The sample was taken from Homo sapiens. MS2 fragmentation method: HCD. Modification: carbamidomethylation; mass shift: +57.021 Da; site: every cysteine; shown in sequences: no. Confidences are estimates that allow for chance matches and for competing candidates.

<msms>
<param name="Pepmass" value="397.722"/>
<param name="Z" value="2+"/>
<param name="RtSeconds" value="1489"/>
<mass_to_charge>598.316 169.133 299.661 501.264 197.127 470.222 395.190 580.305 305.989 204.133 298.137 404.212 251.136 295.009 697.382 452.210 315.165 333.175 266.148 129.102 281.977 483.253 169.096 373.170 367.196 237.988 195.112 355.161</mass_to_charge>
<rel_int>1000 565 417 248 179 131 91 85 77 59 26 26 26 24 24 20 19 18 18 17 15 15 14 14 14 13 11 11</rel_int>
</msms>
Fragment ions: 204.133 y2 +GK | 333.175 y3 +E | 404.212 y4 +A | 501.264 y5 +P | 251.136 y5++ | 598.316 y6 +P | 299.661 y6++ | 697.382 y7 +V | 197.127 b2 +PV | 129.102 y1-H2O | 315.165 y3-H2O | 483.253 y5-H2O | 580.305 y6-H2O | 169.133 a2 | 169.096 int. PA | 195.112 int. PP | 266.148 int. PPA | 298.137 int. PAE | 355.161 int. PAEG | 395.190 int. PPAE | 452.210 int. PPAEG
Candidate sequences:
* PVPPAEGK (confident, 99%)
Mods: none
Elemental formula: C36H59N9O11
Calculated mass: 793.4334 Da
Matched intensity: 91%
Bond coverage: 6 of 7
Protein: Protein TESPA1 (TESPA1, A2RU30)
Residues: 344-351
Species: Homo sapiens
Order taken from the database: G7-K8